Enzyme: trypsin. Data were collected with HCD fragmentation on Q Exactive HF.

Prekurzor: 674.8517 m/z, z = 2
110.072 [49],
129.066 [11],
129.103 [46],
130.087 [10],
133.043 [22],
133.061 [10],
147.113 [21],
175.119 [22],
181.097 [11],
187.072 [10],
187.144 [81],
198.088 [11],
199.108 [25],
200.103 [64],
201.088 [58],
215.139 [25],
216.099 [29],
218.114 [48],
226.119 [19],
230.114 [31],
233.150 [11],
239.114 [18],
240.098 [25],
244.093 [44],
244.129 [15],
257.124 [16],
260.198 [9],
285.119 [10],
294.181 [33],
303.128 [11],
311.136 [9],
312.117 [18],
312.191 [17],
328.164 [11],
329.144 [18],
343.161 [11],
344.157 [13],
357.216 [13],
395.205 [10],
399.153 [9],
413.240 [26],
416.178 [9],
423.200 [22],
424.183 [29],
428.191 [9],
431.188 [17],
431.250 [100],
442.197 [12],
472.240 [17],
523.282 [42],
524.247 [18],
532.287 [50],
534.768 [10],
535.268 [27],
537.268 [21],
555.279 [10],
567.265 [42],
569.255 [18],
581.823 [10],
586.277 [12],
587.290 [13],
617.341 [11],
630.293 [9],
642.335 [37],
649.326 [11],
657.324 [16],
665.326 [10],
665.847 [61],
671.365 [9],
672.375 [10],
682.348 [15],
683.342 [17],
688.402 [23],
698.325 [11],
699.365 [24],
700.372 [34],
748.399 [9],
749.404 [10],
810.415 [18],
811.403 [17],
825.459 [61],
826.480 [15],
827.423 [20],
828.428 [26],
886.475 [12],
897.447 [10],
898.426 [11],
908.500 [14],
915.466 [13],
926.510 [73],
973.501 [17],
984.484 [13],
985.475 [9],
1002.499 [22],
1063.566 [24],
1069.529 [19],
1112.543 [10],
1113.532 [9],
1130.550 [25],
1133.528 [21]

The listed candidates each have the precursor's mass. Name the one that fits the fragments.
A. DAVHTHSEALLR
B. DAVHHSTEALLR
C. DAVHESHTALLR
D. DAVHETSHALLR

The answer is A. Matches (b and y ions) = 11 for A, 8 for B, 8 for C and 8 for D.

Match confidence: firm, 99%
What each peak is:
- 926.510: y8
- 665.847: p-18(2+)
- 825.459: y7
- 532.287: y9(2+)
- 110.072: imm. H
- 523.282: y9-18(2+)
- 1063.566: y9
- 688.402: y6
- 423.200: b4
- 175.119: y1
- 524.247: b5
- 908.500: y8-18
- 617.341: y11(2+)
- 581.823: y10(2+)
- 395.205: a4
- 187.072: b2